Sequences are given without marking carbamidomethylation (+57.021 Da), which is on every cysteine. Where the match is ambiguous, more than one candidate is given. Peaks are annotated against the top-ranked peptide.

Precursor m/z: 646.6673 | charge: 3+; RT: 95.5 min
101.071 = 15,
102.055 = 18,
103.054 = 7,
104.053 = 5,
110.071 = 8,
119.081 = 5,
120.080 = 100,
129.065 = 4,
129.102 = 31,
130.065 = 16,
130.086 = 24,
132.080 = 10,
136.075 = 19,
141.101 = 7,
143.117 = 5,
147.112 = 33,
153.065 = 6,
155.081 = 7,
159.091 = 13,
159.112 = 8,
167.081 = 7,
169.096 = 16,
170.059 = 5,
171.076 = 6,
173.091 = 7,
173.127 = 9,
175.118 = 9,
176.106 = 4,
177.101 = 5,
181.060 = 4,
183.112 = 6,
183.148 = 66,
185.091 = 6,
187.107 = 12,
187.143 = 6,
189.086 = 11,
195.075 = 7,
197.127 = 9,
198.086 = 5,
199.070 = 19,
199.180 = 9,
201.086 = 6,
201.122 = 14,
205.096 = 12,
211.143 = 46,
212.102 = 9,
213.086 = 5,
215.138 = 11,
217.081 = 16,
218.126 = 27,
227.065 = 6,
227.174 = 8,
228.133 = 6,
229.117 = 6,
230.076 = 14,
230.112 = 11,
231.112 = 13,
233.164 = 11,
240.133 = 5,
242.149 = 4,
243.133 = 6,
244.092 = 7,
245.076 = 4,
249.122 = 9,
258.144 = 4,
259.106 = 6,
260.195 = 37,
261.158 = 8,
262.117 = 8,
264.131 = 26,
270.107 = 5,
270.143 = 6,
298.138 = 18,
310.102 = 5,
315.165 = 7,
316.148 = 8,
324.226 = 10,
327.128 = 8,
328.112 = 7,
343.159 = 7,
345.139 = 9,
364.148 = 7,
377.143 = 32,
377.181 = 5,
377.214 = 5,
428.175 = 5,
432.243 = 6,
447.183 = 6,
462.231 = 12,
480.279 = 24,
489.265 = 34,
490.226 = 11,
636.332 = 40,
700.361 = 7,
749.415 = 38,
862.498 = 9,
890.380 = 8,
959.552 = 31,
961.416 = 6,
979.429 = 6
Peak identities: 147.112 [y1 +K]; 260.195 [y2 +I]; 432.243 [y4 +GD]; 489.265 [y5 +G]; 636.332 [y6 +F]; 749.415 [y7 +I]; 862.498 [y8 +I]; 959.552 [y9 +P]; 480.279 [y9 2+]; 187.107 [b2 +VS]; 316.148 [b3 +E]; 979.429 [b9]; 129.102 [y1-H2O]; 130.086 [y1-NH3]; 169.096 [b2-H2O]; 298.138 [b3-H2O]; 890.380 [b8-H2O]; 961.416 [b9-H2O]; 159.112 [a2]; 230.076 [internal-GGD]; 262.117 [internal-FGG]; 270.143 [internal-TAP]; 324.226 [internal-PII]; 327.128 [internal-TQD-H2O]; 343.159 [internal-GGDI]; 345.139 [internal-TQD]; 364.148 [internal-SEF]; 377.143 [internal-FGGD]; 377.181 [internal-FTQ]; 101.071 [Q immonium]; 102.055 [E immonium]; 120.080 [F immonium]
Best candidate: VSEFTQDTAPIIFGGDIK, secure, 99%
PTMs: none; Elemental formula: C88H136N20O29; Calculated monoisotopic mass: 1936.9782 Da; Mass error: +1.0 ppm; Bonds covered: 10 of 17; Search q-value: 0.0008; Protein: Protein disulfide-isomerase (pdi, A0A1S0S010); Position in protein: 239-256; Neutral mass: 1936.980 Da; Specificity: one end was not made by the enzyme; Order not shown by the fragments: V1-S2, F4-A9, G15-D16

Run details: The specimen is from Brugia malayi. The sample: material: microfilariae; time: microfilariae; treatment: PNGase F deglycosylation in 18O water; extract: total tryptic peptides (no enrichment). Digestion of the proteins employed trypsin. The measurements used Q Exactive as the mass spectrometer and HCD for fragmentation.